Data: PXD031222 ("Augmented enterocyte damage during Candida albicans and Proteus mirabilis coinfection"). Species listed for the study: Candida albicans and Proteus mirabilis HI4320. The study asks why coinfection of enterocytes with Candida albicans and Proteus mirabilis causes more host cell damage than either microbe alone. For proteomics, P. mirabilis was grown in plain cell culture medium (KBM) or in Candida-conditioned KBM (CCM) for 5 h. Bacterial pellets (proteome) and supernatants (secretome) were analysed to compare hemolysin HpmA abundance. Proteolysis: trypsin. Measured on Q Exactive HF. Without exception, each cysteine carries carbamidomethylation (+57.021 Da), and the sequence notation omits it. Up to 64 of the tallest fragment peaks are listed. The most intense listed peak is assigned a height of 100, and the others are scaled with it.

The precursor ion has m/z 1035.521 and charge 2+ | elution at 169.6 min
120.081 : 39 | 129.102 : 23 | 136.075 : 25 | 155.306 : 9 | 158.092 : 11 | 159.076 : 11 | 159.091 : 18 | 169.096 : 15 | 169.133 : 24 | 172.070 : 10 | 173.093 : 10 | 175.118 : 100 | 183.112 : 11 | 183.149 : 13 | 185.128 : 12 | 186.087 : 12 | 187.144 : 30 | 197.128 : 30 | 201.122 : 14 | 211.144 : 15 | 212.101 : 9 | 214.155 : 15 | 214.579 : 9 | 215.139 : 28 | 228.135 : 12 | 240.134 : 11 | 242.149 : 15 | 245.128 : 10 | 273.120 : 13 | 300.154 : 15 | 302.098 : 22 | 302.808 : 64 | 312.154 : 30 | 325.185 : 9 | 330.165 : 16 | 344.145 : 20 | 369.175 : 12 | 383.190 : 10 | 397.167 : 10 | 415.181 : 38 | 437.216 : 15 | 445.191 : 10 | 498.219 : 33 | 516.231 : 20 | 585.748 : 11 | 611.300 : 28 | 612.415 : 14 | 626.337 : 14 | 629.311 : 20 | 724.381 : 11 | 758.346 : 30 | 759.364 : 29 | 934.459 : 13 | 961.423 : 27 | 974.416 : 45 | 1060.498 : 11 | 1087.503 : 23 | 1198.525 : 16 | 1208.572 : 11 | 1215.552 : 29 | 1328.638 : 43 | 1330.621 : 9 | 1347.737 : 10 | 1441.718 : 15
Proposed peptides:
1. ITLDDALIQLSEGTYFDR, 0.95
Modified residues: none
Bond coverage: 9 of 17
Protein match: site-specific DNA-methyltransferase (adenine-specific) (PMI3142, B4F0V5)
Order not shown by the fragments: I1-T2, L3-A6, S11-E12, G13-Y15, F16-D17
Matched peaks: 175.118 y1; 437.216 y3; 758.346 y6; 974.416 y8; 1087.503 y9; 1215.552 y10; 1328.638 y11; 1441.718 y12; 215.139 b2; 629.311 b6; 158.092 y1-NH3; 273.120 y2-NH3; 1198.525 y10-NH3; 197.128 b2-H2O; 611.300 b6-H2O; 724.381 b7-H2O; 187.144 a2; 159.076 int. GT; 183.112 int. LS-H2O; 185.128 int. AL; 201.122 int. LS; 214.155 int. IQ-CO; 242.149 int. IQ; 300.154 int. DAL; 302.098 int. DDA; 312.154 int. TLD-H2O; 330.165 int. TLD; 344.145 int. LDD; 415.181 int. LDDA; 445.191 int. TLDD; 120.081 immonium F; 136.075 immonium Y